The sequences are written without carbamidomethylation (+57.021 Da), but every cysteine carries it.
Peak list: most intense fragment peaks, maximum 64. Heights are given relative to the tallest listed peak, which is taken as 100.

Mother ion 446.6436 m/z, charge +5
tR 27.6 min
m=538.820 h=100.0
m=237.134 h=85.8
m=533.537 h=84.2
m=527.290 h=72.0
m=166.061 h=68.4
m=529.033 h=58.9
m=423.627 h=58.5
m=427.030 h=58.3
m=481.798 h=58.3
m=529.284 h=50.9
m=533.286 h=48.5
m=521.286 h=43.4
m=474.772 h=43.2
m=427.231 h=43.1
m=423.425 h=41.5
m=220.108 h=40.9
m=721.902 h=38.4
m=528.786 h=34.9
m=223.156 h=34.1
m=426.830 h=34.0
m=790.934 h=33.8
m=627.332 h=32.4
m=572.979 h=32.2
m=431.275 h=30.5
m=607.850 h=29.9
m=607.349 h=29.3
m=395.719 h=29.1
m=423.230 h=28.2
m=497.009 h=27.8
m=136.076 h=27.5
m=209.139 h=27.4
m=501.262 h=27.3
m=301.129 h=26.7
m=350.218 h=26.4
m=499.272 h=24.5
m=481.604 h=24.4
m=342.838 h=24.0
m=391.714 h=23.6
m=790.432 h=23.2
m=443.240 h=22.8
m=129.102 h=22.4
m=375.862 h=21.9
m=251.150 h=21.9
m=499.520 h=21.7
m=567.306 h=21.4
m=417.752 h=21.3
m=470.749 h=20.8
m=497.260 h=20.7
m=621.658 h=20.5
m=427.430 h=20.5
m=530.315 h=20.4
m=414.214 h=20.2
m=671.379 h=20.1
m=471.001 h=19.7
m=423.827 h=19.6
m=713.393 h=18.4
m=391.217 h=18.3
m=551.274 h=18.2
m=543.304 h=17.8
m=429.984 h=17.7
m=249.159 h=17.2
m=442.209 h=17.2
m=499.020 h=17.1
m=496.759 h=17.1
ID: VHIYHHTQHNTFRVVGRK
Confidence: near certain
Precursor error: -0.5 ppm
Intensity explained: 45%
Bond coverage: 11 of 17
Protein's organism: Trichoplusia ni
Neutral mass: 2228.182 Da
Stretches of unproven order: F12-K18
Peak assignments:
  538.820 y9++
  237.134 b2
  527.290 y13+++
  427.030 y17^5 isotope
  481.798 y8++
  427.231 y17^5 2nd isotope
  721.902 y12++
  426.830 y17^5
  790.934 y13++ isotope
  627.332 y15+++
  572.979 y14+++
  431.275 y7++
  607.850 y10++ isotope
  607.349 y10++
  136.076 imm. Y
  209.139 a2
  350.218 b3
  481.604 y12+++
  790.432 y13++
  443.240 precursor-NH3^5
  129.102 y1-H2O
  427.430 y17^5 3rd isotope
  414.214 int. HIY
  671.379 y11++
  713.393 y12-NH3++
  551.274 int. HIYH

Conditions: Source species: Trichoplusia ni. The sample: strain: High Five cells; material: purified recombinant human UBR4/KCMF1/CALM1 complex with copurified insect proteins; extract: HisTrap affinity and size-exclusion purification. Proteolysis was carried out with trypsin. How were the spectra acquired? On Orbitrap Exploris 480, using HCD.